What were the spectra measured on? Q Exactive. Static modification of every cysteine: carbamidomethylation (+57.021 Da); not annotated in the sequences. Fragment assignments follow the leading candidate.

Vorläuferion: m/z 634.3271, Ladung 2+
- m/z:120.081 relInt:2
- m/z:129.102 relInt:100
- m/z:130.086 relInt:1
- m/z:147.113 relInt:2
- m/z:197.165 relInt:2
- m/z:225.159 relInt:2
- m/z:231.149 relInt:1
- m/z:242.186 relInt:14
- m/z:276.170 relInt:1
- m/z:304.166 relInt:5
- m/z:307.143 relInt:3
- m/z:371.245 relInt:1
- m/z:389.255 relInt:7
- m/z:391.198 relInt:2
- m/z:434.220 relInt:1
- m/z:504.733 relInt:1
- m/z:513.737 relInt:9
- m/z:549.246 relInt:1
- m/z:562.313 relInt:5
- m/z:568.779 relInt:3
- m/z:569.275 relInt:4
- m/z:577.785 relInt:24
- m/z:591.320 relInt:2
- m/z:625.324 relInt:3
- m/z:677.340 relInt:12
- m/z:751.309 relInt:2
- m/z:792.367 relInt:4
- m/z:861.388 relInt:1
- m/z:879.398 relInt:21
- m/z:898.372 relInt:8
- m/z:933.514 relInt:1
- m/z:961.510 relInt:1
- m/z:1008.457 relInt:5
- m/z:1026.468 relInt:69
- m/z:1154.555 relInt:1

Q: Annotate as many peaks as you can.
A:
m/z 147.113: y1 +K
m/z 307.143: y2 +C
m/z 562.313: y4 +RV
m/z 677.340: y5 +D
m/z 792.367: y6 +D
m/z 879.398: y7 +S
m/z 1026.468: y8 +F
m/z 513.737: y8^2
m/z 1154.555: y9 +K
m/z 577.785: y9^2
m/z 242.186: b2 +IK
m/z 389.255: b3 +F
m/z 961.510: b8
m/z 129.102: y1-18
m/z 130.086: y1-17
m/z 861.388: y7-18
m/z 1008.457: y8-18
m/z 504.733: y8-18^2
m/z 568.779: y9-18^2
m/z 569.275: y9-17^2
m/z 225.159: b2-17
m/z 371.245: b3-18
m/z 933.514: a8
m/z 625.324: precursor-18^2
m/z 276.170: internal KF
m/z 120.081: F immonium

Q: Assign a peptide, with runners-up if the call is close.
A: IKFSDDRVCK - very high